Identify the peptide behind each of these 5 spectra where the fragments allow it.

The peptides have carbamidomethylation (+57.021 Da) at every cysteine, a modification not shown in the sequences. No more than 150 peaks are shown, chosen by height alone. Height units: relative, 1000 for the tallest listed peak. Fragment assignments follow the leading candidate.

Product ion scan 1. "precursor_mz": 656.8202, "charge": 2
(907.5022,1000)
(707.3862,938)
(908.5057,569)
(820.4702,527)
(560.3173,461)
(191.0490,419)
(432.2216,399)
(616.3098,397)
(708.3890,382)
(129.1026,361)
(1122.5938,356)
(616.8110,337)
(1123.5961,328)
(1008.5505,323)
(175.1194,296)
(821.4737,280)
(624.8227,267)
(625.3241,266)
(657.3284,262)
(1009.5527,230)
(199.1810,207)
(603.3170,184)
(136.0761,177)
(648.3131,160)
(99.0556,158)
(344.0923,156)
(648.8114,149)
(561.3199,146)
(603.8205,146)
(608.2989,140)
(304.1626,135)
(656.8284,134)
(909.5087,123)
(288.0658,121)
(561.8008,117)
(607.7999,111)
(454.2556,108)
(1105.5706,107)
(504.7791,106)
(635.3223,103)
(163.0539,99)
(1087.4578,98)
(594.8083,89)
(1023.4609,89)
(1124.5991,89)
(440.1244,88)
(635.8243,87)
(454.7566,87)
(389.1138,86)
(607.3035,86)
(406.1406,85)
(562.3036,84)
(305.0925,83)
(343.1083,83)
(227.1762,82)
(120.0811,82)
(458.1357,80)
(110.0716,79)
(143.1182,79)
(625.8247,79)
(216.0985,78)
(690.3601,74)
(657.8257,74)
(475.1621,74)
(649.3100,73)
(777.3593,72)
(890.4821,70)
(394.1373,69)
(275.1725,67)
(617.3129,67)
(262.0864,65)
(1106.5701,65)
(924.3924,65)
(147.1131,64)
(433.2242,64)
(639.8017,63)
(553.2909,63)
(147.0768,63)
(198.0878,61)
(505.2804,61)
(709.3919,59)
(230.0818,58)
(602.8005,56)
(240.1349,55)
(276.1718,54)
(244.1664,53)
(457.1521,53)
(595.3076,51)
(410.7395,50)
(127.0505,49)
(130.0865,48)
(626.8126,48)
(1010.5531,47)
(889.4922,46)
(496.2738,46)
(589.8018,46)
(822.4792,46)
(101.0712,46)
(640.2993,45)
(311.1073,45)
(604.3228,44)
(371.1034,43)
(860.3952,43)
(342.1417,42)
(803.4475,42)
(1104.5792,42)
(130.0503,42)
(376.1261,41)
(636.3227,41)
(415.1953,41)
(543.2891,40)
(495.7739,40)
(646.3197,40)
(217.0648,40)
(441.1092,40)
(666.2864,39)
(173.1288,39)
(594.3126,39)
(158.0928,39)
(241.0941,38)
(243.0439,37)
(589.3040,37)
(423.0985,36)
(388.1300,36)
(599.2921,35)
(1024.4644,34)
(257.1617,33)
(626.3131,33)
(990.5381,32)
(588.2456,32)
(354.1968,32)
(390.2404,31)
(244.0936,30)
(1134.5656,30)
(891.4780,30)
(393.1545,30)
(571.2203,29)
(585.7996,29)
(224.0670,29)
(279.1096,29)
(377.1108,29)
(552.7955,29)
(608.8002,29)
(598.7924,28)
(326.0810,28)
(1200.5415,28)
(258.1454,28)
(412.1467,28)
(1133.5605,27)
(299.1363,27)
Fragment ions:
mz,ion
175.12,y1 +R
304.16,y2 +E
432.22,y3 +Q
560.32,y4 +K
707.39,y5 +F
354.20,y5++
820.47,y6 +L
410.74,y6++
907.50,y7 +S
454.26,y7++
1008.55,y8 +T
504.78,y8++
1122.59,y9 +N
561.80,y9++
158.09,y1-NH3
415.20,y3-NH3
543.29,y4-NH3
690.36,y5-NH3
803.45,y6-NH3
889.49,y7-H2O
890.48,y7-NH3
990.54,y8-H2O
495.77,y8-H2O++
1104.58,y9-H2O
1105.57,y9-NH3
552.80,y9-H2O++
553.29,y9-NH3++
198.09,internal NT-H2O
216.10,internal NT
257.16,internal KQ
276.17,internal FK
101.07,imm Q
120.08,imm F
433.22,y3 M+1
454.76,y7++ M+1
496.27,y8-H2O++ M+1
505.28,y8++ M+1
561.32,y4 M+1
562.30,y9++ M+1
708.39,y5 M+1
709.39,y5 M+2
821.47,y6 M+1
822.48,y6 M+2
891.48,y7-NH3 M+1
908.51,y7 M+1
909.51,y7 M+2
1009.55,y8 M+1
1010.55,y8 M+2
1106.57,y9-NH3 M+1
1123.60,y9 M+1
1124.60,y9 M+2
Possible peptides:
- [+42.0106]-M[+15.9949]NTSLFKQER selected as M+1 95%
Share of listed intensity explained: 51%
Order not fixed by the main ion series: none

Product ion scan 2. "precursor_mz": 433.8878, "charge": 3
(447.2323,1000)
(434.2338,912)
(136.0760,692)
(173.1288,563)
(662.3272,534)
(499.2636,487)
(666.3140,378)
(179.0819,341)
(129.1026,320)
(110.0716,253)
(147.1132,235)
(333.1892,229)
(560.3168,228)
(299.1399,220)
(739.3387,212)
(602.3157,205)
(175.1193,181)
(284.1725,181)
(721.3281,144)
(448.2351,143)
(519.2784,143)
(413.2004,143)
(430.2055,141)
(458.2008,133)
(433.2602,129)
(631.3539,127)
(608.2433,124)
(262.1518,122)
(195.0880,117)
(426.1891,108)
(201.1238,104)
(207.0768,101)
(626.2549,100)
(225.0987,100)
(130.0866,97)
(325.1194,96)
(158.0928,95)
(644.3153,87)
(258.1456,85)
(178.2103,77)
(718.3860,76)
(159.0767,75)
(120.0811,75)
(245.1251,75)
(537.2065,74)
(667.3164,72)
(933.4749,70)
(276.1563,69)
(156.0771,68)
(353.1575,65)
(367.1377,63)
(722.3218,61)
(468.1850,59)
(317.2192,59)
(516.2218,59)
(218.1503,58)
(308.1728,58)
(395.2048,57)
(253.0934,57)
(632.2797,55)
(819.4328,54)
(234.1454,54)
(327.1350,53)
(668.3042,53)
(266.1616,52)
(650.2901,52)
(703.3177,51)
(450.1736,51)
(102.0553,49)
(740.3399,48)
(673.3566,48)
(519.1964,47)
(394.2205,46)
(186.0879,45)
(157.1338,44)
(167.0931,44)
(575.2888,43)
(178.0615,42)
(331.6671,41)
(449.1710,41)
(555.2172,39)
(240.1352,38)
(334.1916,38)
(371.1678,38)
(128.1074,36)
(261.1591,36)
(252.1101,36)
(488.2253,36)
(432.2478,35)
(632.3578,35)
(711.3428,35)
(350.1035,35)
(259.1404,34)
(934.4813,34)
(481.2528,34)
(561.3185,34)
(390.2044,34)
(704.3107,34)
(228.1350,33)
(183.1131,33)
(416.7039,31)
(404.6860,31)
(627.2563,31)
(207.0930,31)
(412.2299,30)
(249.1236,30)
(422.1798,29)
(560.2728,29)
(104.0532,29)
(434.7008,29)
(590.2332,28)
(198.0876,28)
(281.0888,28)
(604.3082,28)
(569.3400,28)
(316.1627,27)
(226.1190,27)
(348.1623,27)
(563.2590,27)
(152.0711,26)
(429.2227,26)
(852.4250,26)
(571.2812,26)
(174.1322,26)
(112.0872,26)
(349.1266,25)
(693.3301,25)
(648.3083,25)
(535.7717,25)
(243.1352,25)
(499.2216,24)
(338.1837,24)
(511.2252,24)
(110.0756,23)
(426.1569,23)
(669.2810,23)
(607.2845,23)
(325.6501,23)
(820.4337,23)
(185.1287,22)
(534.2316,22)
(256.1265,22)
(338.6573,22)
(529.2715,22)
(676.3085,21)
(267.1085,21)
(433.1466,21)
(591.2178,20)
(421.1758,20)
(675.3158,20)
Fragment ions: -
Possible peptides: no confident match

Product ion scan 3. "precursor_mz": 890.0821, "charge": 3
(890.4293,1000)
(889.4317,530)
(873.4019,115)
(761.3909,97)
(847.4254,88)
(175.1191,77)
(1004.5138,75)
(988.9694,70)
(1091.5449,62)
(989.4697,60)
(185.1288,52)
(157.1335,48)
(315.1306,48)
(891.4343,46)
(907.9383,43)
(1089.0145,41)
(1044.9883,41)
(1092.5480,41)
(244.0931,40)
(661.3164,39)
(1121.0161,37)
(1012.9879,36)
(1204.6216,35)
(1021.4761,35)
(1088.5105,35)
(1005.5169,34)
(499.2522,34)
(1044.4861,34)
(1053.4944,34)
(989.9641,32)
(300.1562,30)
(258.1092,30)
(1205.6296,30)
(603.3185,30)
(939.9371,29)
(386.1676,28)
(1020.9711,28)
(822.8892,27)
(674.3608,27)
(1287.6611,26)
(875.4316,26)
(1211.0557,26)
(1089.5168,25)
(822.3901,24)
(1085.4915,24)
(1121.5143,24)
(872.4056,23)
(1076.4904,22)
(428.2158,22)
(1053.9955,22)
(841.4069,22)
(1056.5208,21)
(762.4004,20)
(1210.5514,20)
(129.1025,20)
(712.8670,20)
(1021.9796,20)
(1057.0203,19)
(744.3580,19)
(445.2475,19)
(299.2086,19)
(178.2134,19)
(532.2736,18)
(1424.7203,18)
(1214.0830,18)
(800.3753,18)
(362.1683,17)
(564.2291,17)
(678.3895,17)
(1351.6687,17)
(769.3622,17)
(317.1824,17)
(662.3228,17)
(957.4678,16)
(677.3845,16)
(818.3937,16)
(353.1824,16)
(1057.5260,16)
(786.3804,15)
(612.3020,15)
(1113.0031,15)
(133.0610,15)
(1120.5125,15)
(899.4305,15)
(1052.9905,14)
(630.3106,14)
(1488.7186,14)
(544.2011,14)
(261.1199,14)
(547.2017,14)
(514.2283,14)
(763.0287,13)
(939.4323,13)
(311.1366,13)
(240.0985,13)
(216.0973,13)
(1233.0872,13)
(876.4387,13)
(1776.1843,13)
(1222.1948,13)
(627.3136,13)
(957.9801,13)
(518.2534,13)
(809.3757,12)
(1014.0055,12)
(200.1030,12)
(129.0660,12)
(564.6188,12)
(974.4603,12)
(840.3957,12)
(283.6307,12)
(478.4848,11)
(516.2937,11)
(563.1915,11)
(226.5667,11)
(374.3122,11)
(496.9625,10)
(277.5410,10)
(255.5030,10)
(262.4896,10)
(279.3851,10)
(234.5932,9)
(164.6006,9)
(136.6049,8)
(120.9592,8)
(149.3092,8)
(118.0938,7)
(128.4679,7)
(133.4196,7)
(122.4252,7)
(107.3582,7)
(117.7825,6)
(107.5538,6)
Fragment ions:
mz,ion
175.12,y1 +R
516.29,y4 +QNV
603.32,y5 +S
674.36,y6 +A
761.39,y7 +S
445.25,y8++ +K
1004.51,y9 +N[+0.9840]
1091.54,y10 +S
1204.62,y11 +L
1351.67,y12 +M[+15.9949]
1488.72,y13 +H
818.39,y14++ +M[+15.9949]
939.43,y16++ +NQ
1020.97,y17++ +Y
1120.51,y19++ +AQ
185.13,b2 +IA
300.16,b3 +D
428.22,b4 +Q
499.25,b5 +A
627.31,b6 +Q
1076.49,b19++
744.36,y7-NH3
1287.66,y12-CH4SO
1424.72,y13-CH4SO
786.38,y14-CH4SO++
809.38,y14-H2O++
873.40,y15-H2O++
988.97,y17-CH4SO++
1088.51,y19-CH4SO++
157.13,a2
315.13,internal ADQ
386.17,internal ADQA
762.40,y7 M+1
939.94,y16++ M+1
989.47,y17-CH4SO++ M+1
989.96,y17-CH4SO++ M+2
1005.52,y9 M+1
1021.48,y17++ M+1
1021.98,y17++ M+2
1089.01,y19-CH4SO++ M+1
1089.52,y19-CH4SO++ M+2
1092.55,y10 M+1
1121.02,y19++ M+1
1121.51,y19++ M+2
1205.63,y11 M+1
Possible peptides:
- IADQAQYNQM[+15.9949]HM[+15.9949]LSN[+0.9840]KSASQNVR selected as M+1 90%
Share of listed intensity explained: 34%
Order not fixed by the main ion series: I1-A2, N8-Q9, Q20-V22

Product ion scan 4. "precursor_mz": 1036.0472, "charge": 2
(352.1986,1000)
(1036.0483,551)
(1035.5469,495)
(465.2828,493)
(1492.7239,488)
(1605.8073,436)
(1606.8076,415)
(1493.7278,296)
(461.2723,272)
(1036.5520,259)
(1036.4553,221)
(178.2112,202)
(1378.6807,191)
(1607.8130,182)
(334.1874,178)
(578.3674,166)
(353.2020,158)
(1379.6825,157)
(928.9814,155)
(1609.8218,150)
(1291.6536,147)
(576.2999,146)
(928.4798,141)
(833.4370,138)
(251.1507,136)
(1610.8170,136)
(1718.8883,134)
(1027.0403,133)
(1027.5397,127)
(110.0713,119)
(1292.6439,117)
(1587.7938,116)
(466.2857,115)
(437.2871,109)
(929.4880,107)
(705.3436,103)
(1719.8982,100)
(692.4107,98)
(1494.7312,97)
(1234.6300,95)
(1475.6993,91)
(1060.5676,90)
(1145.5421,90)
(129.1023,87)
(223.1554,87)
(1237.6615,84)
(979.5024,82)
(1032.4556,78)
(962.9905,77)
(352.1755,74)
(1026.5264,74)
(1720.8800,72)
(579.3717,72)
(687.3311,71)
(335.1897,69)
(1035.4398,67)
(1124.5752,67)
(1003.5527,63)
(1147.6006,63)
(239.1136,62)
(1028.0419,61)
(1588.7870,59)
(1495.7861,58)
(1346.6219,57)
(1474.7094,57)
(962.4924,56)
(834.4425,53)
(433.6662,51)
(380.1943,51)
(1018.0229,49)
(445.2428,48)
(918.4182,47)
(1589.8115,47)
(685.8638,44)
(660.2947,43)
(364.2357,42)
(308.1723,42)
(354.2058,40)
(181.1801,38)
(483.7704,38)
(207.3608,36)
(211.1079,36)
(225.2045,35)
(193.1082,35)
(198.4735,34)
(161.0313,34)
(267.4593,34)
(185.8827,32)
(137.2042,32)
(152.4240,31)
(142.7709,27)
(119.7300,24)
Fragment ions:
mz,ion
461.27,y4
576.30,y5 +N[+0.9840]
705.34,y6 +E
833.44,y7 +K
1003.55,y9 +GI
1060.57,y10 +G
1147.60,y11 +S
1234.63,y12 +S
1291.65,y13 +G
1378.68,y14 +S
1492.72,y15 +N
1605.81,y16 +I
1718.89,y17 +I
928.48,y18++ +H
352.20,b3 +ITH
465.28,b4 +I
578.37,b5 +I
692.41,b6 +N
1124.58,b12
1237.66,b13 +I
1609.82,b16 +KEN[+0.9840]
962.49,b19++ +SNL
129.10,y1-H2O
687.33,y6-H2O
1474.71,y15-H2O
1475.70,y15-NH3
1587.79,y16-H2O
334.19,b3-H2O
437.29,a4
1027.04,precursor-NH3++
1035.55,precursor++
223.16,internal HI-CO
239.11,internal TH
251.15,internal HI
364.24,internal HII
110.07,imm H
335.19,b3-H2O M+1
353.20,b3 M+1
354.21,b3 M+2
466.29,b4 M+1
579.37,b5 M+1
834.44,y7 M+1
928.98,y18++ M+1
929.49,y18++ M+2
962.99,b19++ M+1
1027.54,precursor-NH3++ M+1
1028.04,precursor-NH3++ M+2
1036.05,precursor++ M+1
1036.55,precursor++ M+2
1292.64,y13 M+1
1379.68,y14 M+1
1493.73,y15 M+1
1494.73,y15 M+2
1588.79,y16-H2O M+1
1589.81,y16-H2O M+2
1606.81,y16 M+1
1607.81,y16 M+2
1610.82,b16 M+1
1719.90,y17 M+1
1720.88,y17 M+2
Possible peptides:
- ITHIINSGSSGGIKEN[+0.9840]SNLK selected as M+1 99%
Share of listed intensity explained: 84%
Order not fixed by the main ion series: I1-T2, S17-L19

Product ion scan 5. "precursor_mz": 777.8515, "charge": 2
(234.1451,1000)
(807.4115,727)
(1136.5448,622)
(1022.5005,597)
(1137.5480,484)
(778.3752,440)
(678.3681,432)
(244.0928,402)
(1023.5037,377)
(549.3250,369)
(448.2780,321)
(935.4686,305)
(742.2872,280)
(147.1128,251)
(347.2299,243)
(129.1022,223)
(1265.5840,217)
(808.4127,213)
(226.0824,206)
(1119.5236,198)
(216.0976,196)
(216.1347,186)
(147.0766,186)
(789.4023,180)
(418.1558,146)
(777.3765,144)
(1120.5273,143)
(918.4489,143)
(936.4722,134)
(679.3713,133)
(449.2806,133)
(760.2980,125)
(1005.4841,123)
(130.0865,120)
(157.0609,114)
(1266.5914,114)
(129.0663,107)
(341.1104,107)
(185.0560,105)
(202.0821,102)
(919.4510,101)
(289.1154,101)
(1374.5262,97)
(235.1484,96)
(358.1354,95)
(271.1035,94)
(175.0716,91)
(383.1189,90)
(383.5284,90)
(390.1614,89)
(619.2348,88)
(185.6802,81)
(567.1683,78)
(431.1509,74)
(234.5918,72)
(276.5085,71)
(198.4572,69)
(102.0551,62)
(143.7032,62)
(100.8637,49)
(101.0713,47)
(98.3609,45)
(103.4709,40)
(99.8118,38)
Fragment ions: -
Possible peptides: none found

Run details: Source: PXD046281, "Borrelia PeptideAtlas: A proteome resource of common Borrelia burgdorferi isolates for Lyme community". Origin (species): Borreliella burgdorferi. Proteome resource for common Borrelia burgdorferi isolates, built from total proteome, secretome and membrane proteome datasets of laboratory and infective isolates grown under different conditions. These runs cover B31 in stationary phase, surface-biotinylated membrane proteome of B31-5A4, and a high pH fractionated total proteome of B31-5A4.